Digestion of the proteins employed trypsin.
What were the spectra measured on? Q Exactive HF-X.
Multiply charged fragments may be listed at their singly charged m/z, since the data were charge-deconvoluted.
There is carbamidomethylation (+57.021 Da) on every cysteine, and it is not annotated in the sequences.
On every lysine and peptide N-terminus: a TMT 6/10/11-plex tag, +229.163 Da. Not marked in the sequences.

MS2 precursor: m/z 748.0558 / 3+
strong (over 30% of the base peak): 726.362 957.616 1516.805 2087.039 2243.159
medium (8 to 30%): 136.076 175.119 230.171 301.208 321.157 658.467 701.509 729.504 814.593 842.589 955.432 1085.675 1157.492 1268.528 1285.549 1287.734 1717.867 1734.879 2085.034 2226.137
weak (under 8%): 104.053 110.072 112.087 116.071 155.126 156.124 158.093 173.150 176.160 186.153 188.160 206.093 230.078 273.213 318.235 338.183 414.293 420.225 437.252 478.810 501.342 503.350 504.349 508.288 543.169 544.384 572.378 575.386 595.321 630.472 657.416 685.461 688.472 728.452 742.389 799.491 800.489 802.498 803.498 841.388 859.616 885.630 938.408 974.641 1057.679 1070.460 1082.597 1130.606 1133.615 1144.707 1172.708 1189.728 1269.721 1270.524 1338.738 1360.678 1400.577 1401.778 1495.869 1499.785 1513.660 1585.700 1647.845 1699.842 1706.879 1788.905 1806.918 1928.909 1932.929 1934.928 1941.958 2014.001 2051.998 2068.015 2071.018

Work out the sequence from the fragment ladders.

Precursor at m/z 748.0558 and 3+, hence neutral mass 2241.146 Da.

y ladder from the C-terminus, baseline water + proton = 19.018:
y1 175.119: +156.101 = R
y2 338.183: +163.064 = Y
y3 437.252: +99.069 = V
y4 508.288: +71.036 = A
y5 595.321: +87.033 = S
y6 726.362: +131.041 = M
y7 841.388: +115.026 = D
y8 955.432: +114.044 = N
y9 1070.460: +115.028 = D
y10 1157.492: +87.032 = S
y11 1285.549: +128.057 = Q
y12 1400.577: +115.028 = D
y13 1513.660: +113.083 = L/I
y15 1941.958: +428.298 = maybe A + K(+229.16); order not shown
Difference between MH+ and the last y ion: 300.19 = A with the terminal +229.16

b-ion series, N-terminus onward, starting at 1.007 (a proton):
b1 301.208: +300.201 = A with the terminal +229.16
b2 658.467: +357.259 = K(+229.16)
b3 729.504: +71.037 = A
b4 842.589: +113.085 = L/I
b5 957.616: +115.027 = D
b6 1085.675: +128.059 = Q
b7 1172.708: +87.033 = S
b8 1287.734: +115.026 = D
b9 1401.778: +114.044 = N
b10 1516.805: +115.027 = D
b11 1647.845: +131.040 = M
b12 1734.879: +87.034 = S

Answer: the peptide is AKALDQSDNDMSAVYR, with calculated mass 2241.147 Da. The mass differences alone cannot distinguish L from I.

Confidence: 99%
Ion assignments:
  175.12 y1
  338.18 y2
  437.25 y3
  508.29 y4
  595.32 y5
  726.36 y6
  841.39 y7
  955.43 y8
  1070.46 y9
  1157.49 y10
  1285.55 y11
  1400.58 y12
  1513.66 y13
  1941.96 y15
  301.21 b1
  658.47 b2
  729.50 b3
  842.59 b4
  957.62 b5
  1085.68 b6
  1172.71 b7
  1287.73 b8
  1401.78 b9
  1516.81 b10
  1647.85 b11
  1734.88 b12
  158.09 y1-NH3
  321.16 y2-NH3
  420.23 y3-NH3
  938.41 y8-NH3
  1268.53 y11-NH3
  1269.72 b8-H2O
  1499.79 b10-NH3
  273.21 a1
  630.47 a2
  701.51 a3
  814.59 a4
  1057.68 a6
  1144.71 a7
  1706.88 a12
  742.39 prec-NH3+++
  230.08 DN internal
  657.42 KALD internal
  104.05 M immonium
  112.09 R-NH3 immonium
  136.08 Y immonium
  230.17 cleaved tag